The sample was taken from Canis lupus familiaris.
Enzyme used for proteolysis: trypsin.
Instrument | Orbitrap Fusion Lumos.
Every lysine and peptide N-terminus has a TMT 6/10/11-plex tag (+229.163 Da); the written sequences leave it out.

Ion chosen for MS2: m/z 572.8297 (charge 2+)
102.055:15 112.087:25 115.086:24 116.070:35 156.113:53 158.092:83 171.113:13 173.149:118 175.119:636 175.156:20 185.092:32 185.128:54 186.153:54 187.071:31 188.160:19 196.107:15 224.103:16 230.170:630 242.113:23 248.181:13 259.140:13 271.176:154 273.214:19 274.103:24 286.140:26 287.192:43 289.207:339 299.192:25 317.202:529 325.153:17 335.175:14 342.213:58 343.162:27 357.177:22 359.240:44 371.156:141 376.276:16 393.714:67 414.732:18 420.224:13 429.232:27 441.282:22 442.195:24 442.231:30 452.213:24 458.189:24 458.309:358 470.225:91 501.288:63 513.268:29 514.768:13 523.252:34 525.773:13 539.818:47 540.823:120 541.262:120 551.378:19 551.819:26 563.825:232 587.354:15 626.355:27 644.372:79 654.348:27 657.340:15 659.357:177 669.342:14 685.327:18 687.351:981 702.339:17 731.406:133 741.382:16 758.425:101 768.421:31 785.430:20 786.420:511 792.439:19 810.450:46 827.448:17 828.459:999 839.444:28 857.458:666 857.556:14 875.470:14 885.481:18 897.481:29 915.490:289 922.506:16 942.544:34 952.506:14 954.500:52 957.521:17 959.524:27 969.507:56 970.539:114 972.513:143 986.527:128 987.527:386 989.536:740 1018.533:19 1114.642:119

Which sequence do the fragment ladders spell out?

Taking the precursor at m/z 572.8297 with its charge of 2+, we get a neutral mass of 1143.645 Da.

y series, read from the C-terminus, starting from water plus a proton (19.018):
y1 175.119: +156.101 = R
y3 359.240: +184.121 = a gap that may be A + L/I (this step gives no order)
y4 458.309: +99.069 = V
y5 587.354: +129.045 = E
y6 644.372: +57.018 = G
y7 731.406: +87.034 = S
y8 828.459: +97.053 = P
Difference between MH+ and the last y ion: 316.19 = S with the terminal +229.16

Starting from a proton (1.007), the b series reads from the N-terminus:
b1 317.202: +316.195 = S with the terminal +229.16
b3 501.288: +184.086 = a gap that may be P + S (this step gives no order)
b ion 687.351: +186.063 = a gap that may be W, or A + D, or E + G (this step gives no order)
b ion 786.420: +99.069 = V
b ion 857.458: +71.038 = A
b ion 970.539: +113.081 = L/I
Mass difference, last b ion to MH+ minus H2O: 156.10 = R

Match: SPSGEVAIR, calculated mass 1143.645 Da. Note that the steps do not separate L from I.

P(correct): 0.99
Interpreted peaks:
| m/z | ion |
|---|---|
| 102.055 | immonium E |
| 112.087 | immonium R-NH3 |
| 158.092 | y1-NH3 |
| 171.113 | int(VA) |
| 175.119 | y1 |
| 185.092 | int(PS) |
| 185.128 | int(AI) |
| 187.071 | int(GE) |
| 224.103 | int(PSG-H2O) |
| 230.170 | intact tag |
| 242.113 | int(PSG) |
| 271.176 | y2-NH3 |
| 274.103 | int(SGE) |
| 286.140 | int(GEV) |
| 289.207 | a1 |
| 317.202 | b1 |
| 342.213 | y3-NH3 |
| 357.177 | int(GEVA) |
| 359.240 | y3 |
| 371.156 | int(PSGE) |
| 414.732 | y8(2+) |
| 441.282 | y4-NH3 |
| 458.309 | y4 |
| 470.225 | int(PSGEV) |
| 501.288 | b3 |
| 541.262 | int(PSGEVA) |
| 563.825 | prec-H2O(2+) |
| 587.354 | y5 |
| 644.372 | y6 |
| 659.357 | a5 |
| 669.342 | b5-H2O |
| 687.351 | b5 |
| 731.406 | y7 |
| 758.425 | a6 |
| 786.420 | b6 |
| 810.450 | y8-H2O |
| 828.459 | y8 |
| 839.444 | b7-H2O |
| 857.458 | b7 |
| 942.544 | a8 |
| 970.539 | b8 |